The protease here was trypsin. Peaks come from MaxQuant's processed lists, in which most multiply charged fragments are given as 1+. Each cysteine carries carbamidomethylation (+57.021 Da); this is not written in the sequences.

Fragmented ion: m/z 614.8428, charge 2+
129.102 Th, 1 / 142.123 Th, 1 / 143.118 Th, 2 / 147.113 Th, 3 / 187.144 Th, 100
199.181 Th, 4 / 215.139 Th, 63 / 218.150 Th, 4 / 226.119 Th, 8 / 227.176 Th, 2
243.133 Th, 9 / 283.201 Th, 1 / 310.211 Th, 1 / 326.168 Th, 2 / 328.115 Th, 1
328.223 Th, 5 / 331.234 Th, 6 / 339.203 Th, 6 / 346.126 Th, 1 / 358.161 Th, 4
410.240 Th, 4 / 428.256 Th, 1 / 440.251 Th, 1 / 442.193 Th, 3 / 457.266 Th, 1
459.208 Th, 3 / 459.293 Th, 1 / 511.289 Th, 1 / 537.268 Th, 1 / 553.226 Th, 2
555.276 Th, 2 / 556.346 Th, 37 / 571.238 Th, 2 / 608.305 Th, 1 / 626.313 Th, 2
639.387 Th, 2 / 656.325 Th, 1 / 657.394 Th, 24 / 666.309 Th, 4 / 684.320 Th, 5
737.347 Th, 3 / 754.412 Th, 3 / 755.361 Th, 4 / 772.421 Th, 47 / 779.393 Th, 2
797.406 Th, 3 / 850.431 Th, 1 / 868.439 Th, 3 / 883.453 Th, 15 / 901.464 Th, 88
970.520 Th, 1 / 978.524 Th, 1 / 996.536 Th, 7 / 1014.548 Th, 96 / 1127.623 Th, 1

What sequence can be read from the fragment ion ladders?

Precursor m/z = 614.8428, charge = 2+, neutral mass = 1227.671 Da.

y series, read from the C-terminus, starting from water plus a proton (19.018):
y1 147.113: +128.095 = K
y2 218.150: +71.037 = A
y3 331.234: +113.084 = L/I
y4 459.293: +128.059 = Q
y5 556.346: +97.053 = P
y6 657.394: +101.048 = T
y7 772.421: +115.027 = D
y8 901.464: +129.043 = E
y9 1014.548: +113.084 = L/I
y10 1127.623: +113.075 = L/I
From the end of the y ladder to the whole peptide (MH+): 101.06 = T

b ladder as read from the N-terminus, with a proton (1.007) as the base:
b2 215.139: +214.132 = a gap consistent with L/I + T
b3 328.223: +113.084 = L/I
b4 457.266: +129.043 = E

Spectrum assigned to TLIEDTPQLAK (calc. 1227.671 Da). The mass differences alone cannot distinguish L from I.

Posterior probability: 0.99
Annotation:
a2 187.14
y9 1014.55
y8 901.46
b2 215.14
y7 772.42
y5 556.35
y6 657.39
y8-H2O 883.45
internal IE 243.13
internal PQ 226.12
y9-H2O 996.54
internal PQL 339.20
y3 331.23
b3 328.22
internal PQLA 410.24
y2 218.15
internal LI-CO 199.18
internal IED 358.16
y1 147.11
internal IEDT 459.21
y7-H2O 754.41
internal DTPQ 442.19
internal LI 227.18
y6-H2O 639.39
y4 459.29
internal TPQL 440.25
b3-H2O 310.21
b4 457.27
internal EDT 346.13
y10 1127.62
internal EDT-H2O 328.12
y1-H2O 129.10